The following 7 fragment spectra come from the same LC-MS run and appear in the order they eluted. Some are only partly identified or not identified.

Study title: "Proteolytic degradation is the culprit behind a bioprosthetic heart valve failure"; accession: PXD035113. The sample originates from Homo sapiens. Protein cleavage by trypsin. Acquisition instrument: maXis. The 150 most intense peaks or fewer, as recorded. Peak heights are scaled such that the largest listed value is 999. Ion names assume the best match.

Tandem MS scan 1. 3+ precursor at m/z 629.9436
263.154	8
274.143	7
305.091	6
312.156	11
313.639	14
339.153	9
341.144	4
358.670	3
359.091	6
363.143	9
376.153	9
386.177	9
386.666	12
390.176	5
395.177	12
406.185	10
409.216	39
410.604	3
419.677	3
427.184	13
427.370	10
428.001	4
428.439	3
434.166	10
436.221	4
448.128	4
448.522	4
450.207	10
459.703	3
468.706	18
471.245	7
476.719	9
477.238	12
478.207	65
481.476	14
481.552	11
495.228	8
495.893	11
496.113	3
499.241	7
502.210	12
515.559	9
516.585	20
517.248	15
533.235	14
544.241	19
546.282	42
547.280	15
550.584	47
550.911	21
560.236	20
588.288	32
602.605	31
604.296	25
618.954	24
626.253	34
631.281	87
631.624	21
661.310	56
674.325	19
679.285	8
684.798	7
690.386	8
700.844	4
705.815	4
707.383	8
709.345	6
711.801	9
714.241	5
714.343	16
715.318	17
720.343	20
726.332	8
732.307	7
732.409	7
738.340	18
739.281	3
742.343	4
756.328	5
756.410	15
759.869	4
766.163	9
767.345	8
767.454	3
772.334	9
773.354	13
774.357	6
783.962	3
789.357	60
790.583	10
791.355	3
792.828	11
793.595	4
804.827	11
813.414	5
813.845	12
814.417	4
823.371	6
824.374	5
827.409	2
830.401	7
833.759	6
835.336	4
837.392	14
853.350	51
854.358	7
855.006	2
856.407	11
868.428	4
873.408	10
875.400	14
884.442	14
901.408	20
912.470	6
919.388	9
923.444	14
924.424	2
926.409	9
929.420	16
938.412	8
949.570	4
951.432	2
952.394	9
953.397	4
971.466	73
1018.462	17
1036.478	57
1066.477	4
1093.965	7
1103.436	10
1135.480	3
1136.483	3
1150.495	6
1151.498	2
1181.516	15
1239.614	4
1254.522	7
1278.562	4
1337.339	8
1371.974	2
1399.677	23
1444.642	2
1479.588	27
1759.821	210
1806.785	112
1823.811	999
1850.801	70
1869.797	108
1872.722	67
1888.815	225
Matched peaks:
409.216  y3 +FSR
546.282  y4 +H
661.310  y5 +D
789.357  y6 +Q
468.706  y7²⁺ +M(+15.99)
1150.495  y9 +DV
705.815  y11²⁺ +M(+15.99)L
341.144  b3 +(-17.03)-QQT
478.207  b4 +H
738.340  b6 +M(+15.99)L
853.350  b7 +D
427.184  b7²⁺
476.719  b8²⁺ +V
1479.588  b12
813.845  b13²⁺ +F
772.334  y6-NH3
386.177  y6-H2O²⁺
386.666  y6-NH3²⁺
919.388  y7-NH3
459.703  y7-H2O²⁺
1018.462  y8-NH3
674.325  b6-CH4SO
835.336  b7-H2O
804.827  b13-H2O²⁺
547.280  y4 13C
854.358  b7 13C
1151.498  y9 13C
Best candidate: (-17.03)-QQTHM(+15.99)LDVM(+15.99)QDHFSR 90%
Modified residues: cyclisation to pyroglutamate on the N-terminus, oxidation on M5 and oxidation on M9
From protein: Clusterin (CLU, P10909)
Order not shown by the fragments: Q1-T3, M5-L6, S14-R15

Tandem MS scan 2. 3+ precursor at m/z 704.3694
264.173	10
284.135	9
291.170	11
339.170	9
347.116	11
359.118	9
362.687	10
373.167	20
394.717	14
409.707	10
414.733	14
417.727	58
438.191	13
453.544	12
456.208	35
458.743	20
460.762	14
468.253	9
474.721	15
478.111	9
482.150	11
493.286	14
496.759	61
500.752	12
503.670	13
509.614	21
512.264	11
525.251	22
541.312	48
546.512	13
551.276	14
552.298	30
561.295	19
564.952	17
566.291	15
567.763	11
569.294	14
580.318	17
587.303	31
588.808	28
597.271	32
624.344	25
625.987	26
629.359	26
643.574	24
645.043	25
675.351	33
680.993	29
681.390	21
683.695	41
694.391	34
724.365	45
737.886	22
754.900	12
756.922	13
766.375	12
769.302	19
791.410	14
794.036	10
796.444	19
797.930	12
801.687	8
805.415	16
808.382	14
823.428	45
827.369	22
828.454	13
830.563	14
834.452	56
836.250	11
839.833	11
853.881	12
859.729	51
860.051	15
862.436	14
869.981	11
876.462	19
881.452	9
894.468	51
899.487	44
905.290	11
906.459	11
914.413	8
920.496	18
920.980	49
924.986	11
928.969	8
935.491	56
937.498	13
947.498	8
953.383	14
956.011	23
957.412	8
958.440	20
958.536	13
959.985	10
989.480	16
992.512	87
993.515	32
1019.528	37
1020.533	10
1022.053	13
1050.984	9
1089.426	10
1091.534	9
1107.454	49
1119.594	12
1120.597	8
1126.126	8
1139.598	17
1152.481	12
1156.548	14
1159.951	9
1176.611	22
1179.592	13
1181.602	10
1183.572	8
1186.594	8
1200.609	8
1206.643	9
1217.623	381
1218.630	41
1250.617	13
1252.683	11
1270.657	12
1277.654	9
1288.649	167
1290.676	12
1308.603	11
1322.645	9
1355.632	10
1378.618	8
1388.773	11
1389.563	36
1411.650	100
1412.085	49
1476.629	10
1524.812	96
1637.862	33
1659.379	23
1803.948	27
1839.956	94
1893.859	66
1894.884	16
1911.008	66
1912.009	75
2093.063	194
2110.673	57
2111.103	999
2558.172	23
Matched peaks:
834.452  y7
417.727  y7²⁺
1911.008  y17
956.011  y17²⁺
394.717  b7²⁺
935.491  b8 +F
468.253  b8²⁺
1176.611  b11 +SGP
588.808  b11²⁺
1277.654  b12 +T
823.428  b15²⁺ +DPR
1839.956  b17 +PP
947.498  y17-NH3²⁺
958.536  b9-CH4SO
959.985  b18-H2O²⁺
2111.103  prec
1912.009  y17 13C
Best candidate: SIM(+15.99)KKSPFSGPTDPRPPPR 90%
Modified residues: oxidation on M3
From protein: Transcription factor p65 (RELA, Q04206)
Order not shown by the fragments: S1-I2, M3-P7, S9-P11, D13-R15, P18-R19

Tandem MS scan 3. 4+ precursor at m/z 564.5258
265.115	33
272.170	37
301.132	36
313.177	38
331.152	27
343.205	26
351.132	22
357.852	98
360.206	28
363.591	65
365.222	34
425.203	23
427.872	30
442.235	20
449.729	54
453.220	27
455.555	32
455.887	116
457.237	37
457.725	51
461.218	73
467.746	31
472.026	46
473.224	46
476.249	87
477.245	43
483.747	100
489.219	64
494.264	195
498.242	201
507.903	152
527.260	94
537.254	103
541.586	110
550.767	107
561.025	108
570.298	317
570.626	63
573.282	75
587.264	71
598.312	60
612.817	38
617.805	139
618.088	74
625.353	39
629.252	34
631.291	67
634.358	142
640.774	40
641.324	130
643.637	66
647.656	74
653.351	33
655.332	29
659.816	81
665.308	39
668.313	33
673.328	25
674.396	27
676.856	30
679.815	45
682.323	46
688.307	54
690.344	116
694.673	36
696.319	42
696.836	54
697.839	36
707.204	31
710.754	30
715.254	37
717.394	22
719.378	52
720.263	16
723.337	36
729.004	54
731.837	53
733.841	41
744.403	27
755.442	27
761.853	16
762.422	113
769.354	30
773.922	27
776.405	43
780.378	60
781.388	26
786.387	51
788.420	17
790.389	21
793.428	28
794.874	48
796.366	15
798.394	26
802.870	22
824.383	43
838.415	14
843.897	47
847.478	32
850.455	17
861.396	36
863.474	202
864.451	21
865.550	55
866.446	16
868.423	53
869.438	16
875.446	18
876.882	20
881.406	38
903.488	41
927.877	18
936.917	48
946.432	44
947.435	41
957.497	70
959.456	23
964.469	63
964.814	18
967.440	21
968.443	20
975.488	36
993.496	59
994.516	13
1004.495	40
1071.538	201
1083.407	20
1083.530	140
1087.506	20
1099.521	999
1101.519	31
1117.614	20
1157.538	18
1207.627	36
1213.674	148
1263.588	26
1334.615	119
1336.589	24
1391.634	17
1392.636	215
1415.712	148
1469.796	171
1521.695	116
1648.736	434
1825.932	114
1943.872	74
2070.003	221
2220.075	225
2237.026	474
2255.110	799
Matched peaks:
365.222  y3 +AFK
494.264  y4 +E
864.451  y7 +EQI
993.496  y8 +E
647.656  y15³⁺
690.344  y16³⁺ +K
1099.521  b9
1391.634  b11 +YE
696.319  b11²⁺
1648.736  b13 +EQ
881.406  b14²⁺ +I
476.249  y4-H2O
477.245  y4-NH3
717.394  y6-H2O
975.488  y8-H2O
473.224  b8-NH3²⁺
936.917  b15-H2O²⁺
1943.872  b16-H2O
1071.538  a9
Best candidate: GEKNFRTEHYEEQIEAFK 90%
Modified residues: none
From protein: Complement component C9 (C9, P02748)
Order not shown by the fragments: G1-E2, N4-H9, E12-Q13, A16-K18

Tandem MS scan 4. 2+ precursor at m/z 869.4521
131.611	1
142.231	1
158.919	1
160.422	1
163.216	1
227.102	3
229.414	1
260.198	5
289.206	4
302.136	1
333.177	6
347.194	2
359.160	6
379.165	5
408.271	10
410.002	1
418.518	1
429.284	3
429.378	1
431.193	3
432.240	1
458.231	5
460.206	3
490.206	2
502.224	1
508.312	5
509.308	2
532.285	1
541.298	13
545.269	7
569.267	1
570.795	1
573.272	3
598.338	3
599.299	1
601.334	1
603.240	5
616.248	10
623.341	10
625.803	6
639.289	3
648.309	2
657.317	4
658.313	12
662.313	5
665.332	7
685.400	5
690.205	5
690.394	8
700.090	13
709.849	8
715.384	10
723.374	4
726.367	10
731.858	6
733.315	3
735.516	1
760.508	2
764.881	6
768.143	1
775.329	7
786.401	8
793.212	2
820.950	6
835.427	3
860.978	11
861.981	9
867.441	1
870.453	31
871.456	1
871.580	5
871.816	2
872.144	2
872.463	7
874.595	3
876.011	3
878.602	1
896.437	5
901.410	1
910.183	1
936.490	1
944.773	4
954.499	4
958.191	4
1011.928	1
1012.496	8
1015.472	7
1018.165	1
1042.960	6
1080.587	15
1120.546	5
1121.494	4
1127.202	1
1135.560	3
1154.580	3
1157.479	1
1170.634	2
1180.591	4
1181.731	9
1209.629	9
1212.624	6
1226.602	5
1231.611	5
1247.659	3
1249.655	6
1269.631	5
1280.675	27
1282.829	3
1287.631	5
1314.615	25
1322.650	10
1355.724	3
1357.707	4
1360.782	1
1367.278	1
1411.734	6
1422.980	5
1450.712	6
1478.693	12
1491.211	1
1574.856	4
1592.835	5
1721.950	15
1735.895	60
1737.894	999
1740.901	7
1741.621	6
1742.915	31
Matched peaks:
260.198  y2 +IK
508.312  y4 +TF
1080.587  y9
1209.629  y10 +E
1280.675  y11 +A
359.160  b4
458.231  b5 +V
658.313  b7 +AE
786.401  b8 +K
901.410  b9 +D
1478.693  b14
532.285  y9-NH3²⁺
1314.615  b13-NH3
657.317  b13-H2O²⁺
1450.712  a14
1737.894  prec
Best candidate: TGEAVAEKDSEITFIK 60%

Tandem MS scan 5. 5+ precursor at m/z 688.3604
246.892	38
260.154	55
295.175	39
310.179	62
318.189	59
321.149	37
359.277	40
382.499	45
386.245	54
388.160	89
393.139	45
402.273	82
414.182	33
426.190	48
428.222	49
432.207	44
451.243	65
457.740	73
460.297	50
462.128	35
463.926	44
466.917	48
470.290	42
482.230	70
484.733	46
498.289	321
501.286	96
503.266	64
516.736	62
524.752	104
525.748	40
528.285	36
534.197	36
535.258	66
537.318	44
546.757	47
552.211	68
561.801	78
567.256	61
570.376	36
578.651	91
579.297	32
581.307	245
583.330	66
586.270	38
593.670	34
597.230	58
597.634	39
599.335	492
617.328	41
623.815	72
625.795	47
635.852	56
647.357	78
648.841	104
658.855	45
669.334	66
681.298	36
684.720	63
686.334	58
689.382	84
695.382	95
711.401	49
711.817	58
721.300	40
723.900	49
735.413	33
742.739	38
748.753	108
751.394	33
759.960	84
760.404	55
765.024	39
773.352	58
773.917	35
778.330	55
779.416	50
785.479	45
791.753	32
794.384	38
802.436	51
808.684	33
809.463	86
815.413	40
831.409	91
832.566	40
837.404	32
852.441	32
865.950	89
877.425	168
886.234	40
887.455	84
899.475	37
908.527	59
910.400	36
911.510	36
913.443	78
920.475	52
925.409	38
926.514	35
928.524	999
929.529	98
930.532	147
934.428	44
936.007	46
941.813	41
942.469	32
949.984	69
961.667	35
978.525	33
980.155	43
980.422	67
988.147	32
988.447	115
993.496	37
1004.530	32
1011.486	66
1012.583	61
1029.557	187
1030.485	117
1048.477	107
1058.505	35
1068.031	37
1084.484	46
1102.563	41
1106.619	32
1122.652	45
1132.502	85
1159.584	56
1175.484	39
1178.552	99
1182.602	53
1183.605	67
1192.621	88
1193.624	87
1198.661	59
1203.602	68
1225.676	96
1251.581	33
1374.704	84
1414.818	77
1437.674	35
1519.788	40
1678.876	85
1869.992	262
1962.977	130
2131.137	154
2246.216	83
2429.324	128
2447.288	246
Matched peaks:
928.524  y8
310.179  y8³⁺
1029.557  y9 +T
1192.621  y10 +Y
1869.992  y16
2447.288  y21
498.289  b4
599.335  b5 +T
877.425  b7 +YD
1048.477  b9 +NG
524.752  b9²⁺
570.376  y5-H2O
911.510  y8-NH3
2429.324  y21-H2O
1030.485  b9-H2O
1178.552  b10-NH3
1437.674  b12-H2O
260.154  a2
470.290  a4
393.139  internal YDN
929.529  y8 13C
1193.624  y10 13C
Best candidate: RMPITYDNGFLFIHTDKPVYTPDQSVKVR 90%
Modified residues: none
From protein: Complement C5 (C5, P01031)
Order not shown by the fragments: R1-I4, Y6-D7, F10-I13, H14-V19, P22-R29

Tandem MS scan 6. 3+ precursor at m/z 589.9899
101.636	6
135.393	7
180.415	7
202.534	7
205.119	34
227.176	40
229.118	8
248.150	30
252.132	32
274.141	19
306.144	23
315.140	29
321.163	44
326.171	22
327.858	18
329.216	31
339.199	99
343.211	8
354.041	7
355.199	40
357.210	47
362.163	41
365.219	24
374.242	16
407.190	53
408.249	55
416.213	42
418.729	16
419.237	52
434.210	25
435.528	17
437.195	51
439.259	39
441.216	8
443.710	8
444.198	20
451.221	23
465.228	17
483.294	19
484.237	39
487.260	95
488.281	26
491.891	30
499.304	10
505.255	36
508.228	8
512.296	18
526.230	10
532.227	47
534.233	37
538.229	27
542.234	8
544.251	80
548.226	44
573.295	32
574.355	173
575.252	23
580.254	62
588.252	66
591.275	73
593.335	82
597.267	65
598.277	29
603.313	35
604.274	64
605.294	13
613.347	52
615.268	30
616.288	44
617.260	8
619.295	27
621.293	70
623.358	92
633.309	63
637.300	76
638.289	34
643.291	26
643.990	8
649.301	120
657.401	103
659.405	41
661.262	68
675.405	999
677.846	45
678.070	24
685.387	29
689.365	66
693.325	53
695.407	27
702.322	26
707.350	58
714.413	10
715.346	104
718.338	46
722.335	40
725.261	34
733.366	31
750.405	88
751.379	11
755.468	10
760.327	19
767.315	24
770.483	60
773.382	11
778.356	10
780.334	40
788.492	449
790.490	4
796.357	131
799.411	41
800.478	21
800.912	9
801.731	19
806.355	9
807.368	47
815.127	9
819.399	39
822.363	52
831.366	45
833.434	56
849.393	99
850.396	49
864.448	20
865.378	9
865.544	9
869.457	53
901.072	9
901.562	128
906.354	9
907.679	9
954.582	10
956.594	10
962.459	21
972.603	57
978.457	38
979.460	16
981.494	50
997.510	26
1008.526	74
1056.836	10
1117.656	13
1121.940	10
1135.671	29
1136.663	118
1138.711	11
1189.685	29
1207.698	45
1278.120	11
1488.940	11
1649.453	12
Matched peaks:
374.242  y3 +NLK
574.355  y5 +SL
675.405  y6 +T
788.492  y7 +L
901.562  y8 +L
972.603  y9 +A
1135.671  y10 +Y
796.357  b7
357.210  y3-NH3
657.401  y6-H2O
770.483  y7-H2O
954.582  y9-H2O
1117.656  y10-H2O
1189.685  y11-NH3
544.251  b5-H2O
615.268  b6-H2O
778.356  b7-H2O
849.393  b8-H2O
962.459  b9-H2O
274.141  internal TTA
306.144  internal AYA
407.190  internal TAYA
416.213  internal TSLN
850.396  b8-H2O 13C
Best candidate: MVETTAYALLTSLNLK 90%
Modified residues: none
From protein: Complement C5 (C5, P01031)
Order not shown by the fragments: M1-A6, S12-L13, N14-K16

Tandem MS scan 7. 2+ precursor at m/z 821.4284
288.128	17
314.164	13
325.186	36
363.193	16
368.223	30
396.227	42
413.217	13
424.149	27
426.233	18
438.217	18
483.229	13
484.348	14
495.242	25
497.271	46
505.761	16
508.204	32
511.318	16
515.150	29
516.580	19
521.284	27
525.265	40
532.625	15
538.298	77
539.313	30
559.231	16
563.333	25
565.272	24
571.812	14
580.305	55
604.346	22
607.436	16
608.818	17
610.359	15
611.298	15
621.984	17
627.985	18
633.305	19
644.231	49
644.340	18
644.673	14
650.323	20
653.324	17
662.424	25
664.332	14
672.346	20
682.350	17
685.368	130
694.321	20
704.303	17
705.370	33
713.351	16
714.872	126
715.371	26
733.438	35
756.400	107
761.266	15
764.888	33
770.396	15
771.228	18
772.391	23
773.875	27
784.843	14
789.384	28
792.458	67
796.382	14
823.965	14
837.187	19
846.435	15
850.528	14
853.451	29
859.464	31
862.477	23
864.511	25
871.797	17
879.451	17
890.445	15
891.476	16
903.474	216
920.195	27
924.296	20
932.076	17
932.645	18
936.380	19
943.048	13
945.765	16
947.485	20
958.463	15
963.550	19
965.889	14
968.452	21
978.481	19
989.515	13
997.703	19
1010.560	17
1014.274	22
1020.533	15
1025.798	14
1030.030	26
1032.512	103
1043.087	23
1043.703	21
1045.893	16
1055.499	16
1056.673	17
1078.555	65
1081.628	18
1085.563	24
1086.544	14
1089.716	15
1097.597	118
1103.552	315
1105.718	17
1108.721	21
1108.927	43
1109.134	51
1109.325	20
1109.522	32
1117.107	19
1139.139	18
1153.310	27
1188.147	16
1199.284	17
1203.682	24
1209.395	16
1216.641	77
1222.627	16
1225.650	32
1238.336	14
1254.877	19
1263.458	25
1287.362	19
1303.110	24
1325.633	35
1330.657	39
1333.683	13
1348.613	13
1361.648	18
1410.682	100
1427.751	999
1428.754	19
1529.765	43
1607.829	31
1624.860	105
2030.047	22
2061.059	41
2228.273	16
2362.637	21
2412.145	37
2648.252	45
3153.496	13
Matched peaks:
538.298  y4
685.368  y5 +F
756.400  y6 +A
903.474  y7 +F
1032.512  y8 +E
1103.552  y9 +A
1216.641  y10 +L
608.818  y10²⁺
1330.657  y11 +N
1427.751  y12 +P
764.888  y13²⁺ +T
426.233  b4
539.313  b5 +L
610.359  b6 +A
1085.563  y9-H2O
1410.682  y12-NH3
705.370  y12-H2O²⁺
1086.544  b10-H2O
325.186  internal PNL
525.265  internal PNLAE
1428.754  y12 13C
Best candidate: ITPNLAEFAFSLYR 90%
Modified residues: none
From protein: Alpha-1-antitrypsin (SERPINA1, P01009)
Order not shown by the fragments: S11-R14